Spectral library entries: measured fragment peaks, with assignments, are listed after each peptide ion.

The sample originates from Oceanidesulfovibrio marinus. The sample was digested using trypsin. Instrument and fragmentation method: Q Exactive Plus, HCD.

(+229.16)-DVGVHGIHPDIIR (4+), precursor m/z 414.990
344.976 : 1000
110.071 : 483 = imm H
307.186 : 243 = y_5(2+)
397.721 : 213 = b_6(2+)
516.313 : 195 = y_4
501.286 : 158 = b_3
401.286 : 130 = y_3
613.366 : 115 = y_5
600.355 : 86 = b_4
175.119 : 82 = y_1
369.210 : 81 = b_5(2+)
345.196 : 80 = b_1
213.087 : 55 = PD internal
326.964 : 54
440.266 : 48
308.171 : 47 = HGI internal
322.186 : 46
433.047 : 46
572.360 : 39 = a_4
353.201 : 39 = y_9(3+)
529.298 : 38 = y_9(2+)
290.161 : 38
195.088 : 37 = HG internal
185.092 : 36 = PD-CO internal
794.435 : 34 = b_6
508.258 : 34
288.203 : 33 = y_2
375.716 : 32 = y_6(2+)
907.520 : 29 = b_7
508.796 : 27
454.262 : 27 = b_7(2+)
230.170 : 26 = cleaved tag
444.265 : 26 = b_2
399.008 : 23
376.274 : 22
326.171 : 22 = PDI internal
460.770 : 22 = y_8(2+)
522.794 : 22 = b_8(2+)
445.231 : 18 = HGIH internal
339.532 : 18
365.178 : 18
209.122 : 18
221.102 : 17
120.081 : 16
302.210 : 15
143.118 : 15
750.427 : 15 = y_6
271.176 : 15 = y_2-NH3
142.050 : 14
383.722 : 14
417.235 : 14
280.176 : 13
263.106 : 13
879.526 : 13 = a_7
103.756 : 13
248.180 : 13
920.532 : 13 = y_8
208.639 : 13
273.212 : 13
302.097 : 13
344.213 : 12
419.557 : 12 = b_10(3+)
329.158 : 12
335.209 : 12
Chance of being right: 0.99

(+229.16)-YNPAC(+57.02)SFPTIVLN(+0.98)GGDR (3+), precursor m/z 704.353
120.081 : 1000 = imm F
586.412 : 990
376.275 : 957
907.455 : 453
1042.555 : 444 = y_10
507.276 : 442 = b_2
808.386 : 401
404.189 : 348 = y_4
230.170 : 347 = cleaved tag
136.076 : 306 = imm Y
333.144 : 295
338.186 : 275
302.668 : 274
489.359 : 270
447.312 : 247
433.297 : 227
175.119 : 214 = y_1
560.397 : 214
504.334 : 210
442.322 : 199
675.366 : 196 = b_4
661.317 : 194
612.790 : 193
305.149 : 189
1006.523 : 187
142.086 : 177
922.430 : 160 = b_6
183.149 : 157
293.709 : 157
731.369 : 156 = y_7
169.133 : 152
805.426 : 151
632.297 : 149 = y_6
904.418 : 149 = b_6-H2O
197.128 : 143
804.481 : 143
633.376 : 136
133.043 : 132 = imm C(cam)
454.230 : 131
110.071 : 127
211.144 : 126
959.540 : 126
596.397 : 116
939.470 : 113
501.287 : 112
1069.497 : 111 = b_7
918.516 : 110
546.381 : 108
101.071 : 104
181.097 : 103
372.697 : 102
749.440 : 102
519.215 : 102 = y_5
202.050 : 101
1106.604 : 100
199.108 : 100
1150.593 : 99
771.419 : 98
216.098 : 97
663.318 : 96
104.053 : 95
661.410 : 95
575.800 : 93
174.055 : 93
Chance of being right: 0.99

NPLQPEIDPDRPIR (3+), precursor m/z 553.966
377.221 : 1000 = y_6(2+)
604.325 : 676 = y_10(2+)
230.170 : 316
659.842 : 258 = y_11-NH3(2+)
175.119 : 241 = y_1
136.076 : 201
521.806 : 199
308.160 : 176 = b_3-NH3
325.186 : 175 = b_3
376.275 : 158
271.182 : 148 = y_4(2+)
291.133 : 139
526.391 : 132
808.422 : 129
212.103 : 126 = b_2
520.810 : 123
455.213 : 108 = PEID internal
753.435 : 108 = y_6
110.072 : 104
950.555 : 100
668.354 : 99 = y_11(2+)
183.149 : 98 = PL-CO internal
307.176 : 95 = b_3-H2O
541.356 : 93 = y_4
343.254 : 93
601.388 : 88
266.149 : 88
227.102 : 86 = PE internal
199.107 : 85 = PE-CO internal
195.076 : 81 = b_2-NH3
385.255 : 79 = y_3
361.198 : 78
263.139 : 77
506.317 : 77
659.349 : 76 = y_11-H2O(2+)
532.318 : 74
522.845 : 74
184.108 : 73 = a_2
339.202 : 70 = PLQ internal
101.071 : 69 = imm Q
193.133 : 68 = y_3(2+)
491.275 : 65 = y_8(2+)
211.144 : 65 = PL internal
949.574 : 65
481.306 : 61
724.896 : 60 = y_12(2+)
764.449 : 60
752.422 : 60
751.922 : 58
248.181 : 56
560.359 : 55
504.334 : 55
953.560 : 55
220.430 : 54
249.123 : 53
221.128 : 52
565.259 : 51
418.204 : 49
472.302 : 49
419.190 : 44
555.799 : 44 = y_9(2+)
368.707 : 43 = y_6-NH3(2+)
301.207 : 42
522.341 : 42
Chance of being right: 0.99

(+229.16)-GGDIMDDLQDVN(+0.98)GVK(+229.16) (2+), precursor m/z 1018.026
532.365 : 1000 = y_3
459.239 : 289 = b_3
647.392 : 250 = y_4
1503.682 : 235 = b_12
376.275 : 201 = y_1
933.418 : 191 = b_7
746.460 : 179 = y_5
230.170 : 170 = cleaved tag
1289.586 : 168 = b_10
818.390 : 166 = b_6
1102.630 : 82 = y_8
1388.653 : 71 = b_11
572.323 : 66 = b_4
1009.018 : 60 = precursor-H2O(2+)
1217.656 : 57 = y_9
703.364 : 56 = b_5
475.343 : 44 = y_2
1174.560 : 40 = b_9
861.491 : 39 = y_6
113.166 : 37
113.111 : 36
1046.503 : 36 = b_8
1576.805 : 31 = y_12
1114.513 : 27
113.116 : 25
742.430 : 25
113.171 : 24
989.547 : 24 = y_7
248.180 : 24
1876.909 : 24
287.191 : 23 = b_1
176.159 : 23
175.119 : 22
362.222 : 22
136.075 : 22
220.468 : 21
559.290 : 21
1332.686 : 20 = y_10
113.222 : 20
1463.725 : 20 = y_11
801.384 : 19
601.385 : 19
594.808 : 19
531.362 : 19
344.212 : 17 = b_2
1659.771 : 17 = b_14
630.367 : 16 = y_4-NH3
113.227 : 14
905.492 : 14
173.149 : 13
671.391 : 13
629.383 : 13 = y_4-H2O
458.280 : 12
1406.669 : 12
361.240 : 12
589.304 : 11
254.497 : 11
1560.706 : 11 = b_13
254.623 : 11
188.159 : 10
Chance of being right: 0.99